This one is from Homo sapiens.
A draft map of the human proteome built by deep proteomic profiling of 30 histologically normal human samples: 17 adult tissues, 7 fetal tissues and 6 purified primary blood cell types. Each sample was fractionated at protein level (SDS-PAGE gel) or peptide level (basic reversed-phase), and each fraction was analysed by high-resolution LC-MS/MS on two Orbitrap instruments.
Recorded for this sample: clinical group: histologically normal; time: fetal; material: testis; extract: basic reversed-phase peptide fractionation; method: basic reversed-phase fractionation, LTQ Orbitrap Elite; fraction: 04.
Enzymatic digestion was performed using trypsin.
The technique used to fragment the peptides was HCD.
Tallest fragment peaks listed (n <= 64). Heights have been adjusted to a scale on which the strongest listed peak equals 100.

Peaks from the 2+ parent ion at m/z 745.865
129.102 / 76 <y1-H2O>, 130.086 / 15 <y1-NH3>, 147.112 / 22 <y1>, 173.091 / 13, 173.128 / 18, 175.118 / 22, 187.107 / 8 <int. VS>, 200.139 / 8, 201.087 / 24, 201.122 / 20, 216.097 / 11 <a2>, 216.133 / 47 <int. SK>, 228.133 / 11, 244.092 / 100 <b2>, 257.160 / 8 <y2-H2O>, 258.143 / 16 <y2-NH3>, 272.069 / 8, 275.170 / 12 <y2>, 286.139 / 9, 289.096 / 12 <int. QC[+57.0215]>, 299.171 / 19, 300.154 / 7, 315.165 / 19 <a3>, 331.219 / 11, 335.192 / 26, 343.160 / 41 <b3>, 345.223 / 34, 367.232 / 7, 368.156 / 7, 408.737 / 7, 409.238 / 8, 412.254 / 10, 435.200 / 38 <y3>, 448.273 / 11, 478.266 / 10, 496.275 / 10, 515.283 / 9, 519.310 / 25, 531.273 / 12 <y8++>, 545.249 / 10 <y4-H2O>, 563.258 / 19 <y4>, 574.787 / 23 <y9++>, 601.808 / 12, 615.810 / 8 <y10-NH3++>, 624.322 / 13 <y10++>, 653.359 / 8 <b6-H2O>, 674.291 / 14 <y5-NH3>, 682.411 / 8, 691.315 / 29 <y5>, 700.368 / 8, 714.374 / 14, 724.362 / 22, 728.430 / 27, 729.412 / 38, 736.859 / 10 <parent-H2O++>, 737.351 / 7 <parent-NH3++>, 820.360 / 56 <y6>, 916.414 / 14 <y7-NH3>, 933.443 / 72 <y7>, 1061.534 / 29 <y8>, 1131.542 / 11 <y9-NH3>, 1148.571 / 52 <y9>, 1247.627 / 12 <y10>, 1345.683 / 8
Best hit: [+43.0058]-AEVSKLEQQC[+57.0215]QK, very high
Elemental formula: C60H103N19O23S
Theoretical neutral mass: 1489.7195 Da
Explained intensity: 64%
Cleavages seen: 10 of 11
From protein: Nuclear mitotic apparatus protein 1 (NUMA1, Q14980)
Organism: Homo sapiens